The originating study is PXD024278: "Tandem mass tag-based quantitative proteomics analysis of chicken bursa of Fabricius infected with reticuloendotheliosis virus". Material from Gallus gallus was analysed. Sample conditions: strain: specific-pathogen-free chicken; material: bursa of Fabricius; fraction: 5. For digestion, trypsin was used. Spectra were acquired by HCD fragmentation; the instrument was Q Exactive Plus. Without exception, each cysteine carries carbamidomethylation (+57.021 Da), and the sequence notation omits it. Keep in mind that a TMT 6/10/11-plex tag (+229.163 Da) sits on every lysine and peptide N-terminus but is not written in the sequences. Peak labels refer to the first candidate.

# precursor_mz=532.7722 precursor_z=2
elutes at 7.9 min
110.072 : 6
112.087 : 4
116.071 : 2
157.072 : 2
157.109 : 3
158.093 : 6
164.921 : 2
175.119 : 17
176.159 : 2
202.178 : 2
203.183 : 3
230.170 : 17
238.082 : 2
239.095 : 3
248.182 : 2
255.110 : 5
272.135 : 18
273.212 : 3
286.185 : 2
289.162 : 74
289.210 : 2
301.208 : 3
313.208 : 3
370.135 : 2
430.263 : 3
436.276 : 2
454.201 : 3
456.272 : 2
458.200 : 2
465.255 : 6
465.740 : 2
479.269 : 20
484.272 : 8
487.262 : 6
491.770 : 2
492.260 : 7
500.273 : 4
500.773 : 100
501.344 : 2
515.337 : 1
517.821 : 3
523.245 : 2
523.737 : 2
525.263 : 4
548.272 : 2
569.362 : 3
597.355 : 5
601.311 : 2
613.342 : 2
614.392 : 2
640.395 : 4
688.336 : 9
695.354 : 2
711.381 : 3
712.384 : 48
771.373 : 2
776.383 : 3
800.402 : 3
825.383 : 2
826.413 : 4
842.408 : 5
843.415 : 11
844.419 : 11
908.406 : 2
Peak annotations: 175.119: y1 +R, 289.162: y2 +N, 688.336: y6, 548.272: b3 +M[Oxidation]GN, 776.383: b5 +LD, 157.109: y1-H2O, 158.093: y1-NH3, 272.135: y2-NH3, 484.272: b3-CH4SO, 597.355: b4-CH4SO, 712.384: b5-CH4SO, 500.773: parent-CH4SO(2+), 112.087: imm R-NH3, 230.170: tag ion
Best hit: M[Oxidation]GNLDNR 0.98
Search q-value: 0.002; Taxon: Gallus gallus; Neutral mass: 1063.530 Da; Order not fixed by the main ion series: G2-N3, L4-D5